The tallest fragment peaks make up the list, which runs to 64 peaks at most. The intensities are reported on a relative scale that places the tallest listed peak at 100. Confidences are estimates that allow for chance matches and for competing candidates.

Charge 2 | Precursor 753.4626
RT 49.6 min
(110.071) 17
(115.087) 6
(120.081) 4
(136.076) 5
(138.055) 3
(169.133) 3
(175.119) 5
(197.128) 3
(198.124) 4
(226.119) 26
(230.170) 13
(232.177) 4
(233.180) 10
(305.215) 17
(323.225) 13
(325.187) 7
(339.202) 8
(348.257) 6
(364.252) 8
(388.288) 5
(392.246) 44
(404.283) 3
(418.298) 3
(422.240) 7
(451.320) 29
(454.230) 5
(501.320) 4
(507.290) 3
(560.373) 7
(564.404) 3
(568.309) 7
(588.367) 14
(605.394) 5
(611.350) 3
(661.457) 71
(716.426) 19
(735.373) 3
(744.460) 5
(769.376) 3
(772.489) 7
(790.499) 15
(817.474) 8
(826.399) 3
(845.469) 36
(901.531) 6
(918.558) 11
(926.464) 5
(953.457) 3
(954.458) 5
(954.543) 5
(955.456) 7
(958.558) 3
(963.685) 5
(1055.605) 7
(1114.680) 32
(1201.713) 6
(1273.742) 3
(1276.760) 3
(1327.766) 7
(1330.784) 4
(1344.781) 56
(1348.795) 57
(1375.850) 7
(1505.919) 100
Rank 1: [+304.2071]-SPVQEPLK[+304.2071]
Assignment confidence: 99%
Also possible: n/a
Mods: a TMTpro tag on the N-terminus and a TMTpro tag on K8
Formula: C56[13C]14H118N12[15N]4O19
Calculated monoisotopic mass: 1504.9110 Da
Mass error: -0.3 ppm
Cleavages seen: 6 of 7
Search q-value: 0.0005
From protein: C-Jun-amino-terminal kinase-interacting protein 2 (Mapk8ip2, G3V9M2)
Protein's organism: Rattus norvegicus
Neutral mass: 1504.911 Da
Fragment matches:
- precursor, 1505.919
- y3, 661.457
- b1, 392.246
- b5, 845.469
- y7, 1114.680
- y1, 451.320
- b4, 716.426
- intact tag, 305.215
- y4, 790.499
- b3, 588.367
- y5, 918.558
- a1, 364.252
- a5, 817.474
- b7, 1055.605
- internal-PVQ, 325.187
- a3, 560.373
- y4-H2O, 772.489
- y5-NH3, 901.531
- internal-PVQE, 454.230
- precursor-H2O^2, 744.460
- y2, 564.404

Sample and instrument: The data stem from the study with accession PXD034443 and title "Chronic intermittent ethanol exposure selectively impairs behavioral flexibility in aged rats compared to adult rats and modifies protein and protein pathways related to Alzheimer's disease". The analysed material came from Rattus norvegicus. The sample: material: hippocampus; time: aged (70 weeks old at start); tmt mix: ethanol gavage and water gavage rats; fraction: 2. Digestion of the proteins employed trypsin. Data were collected on Q Exactive HF.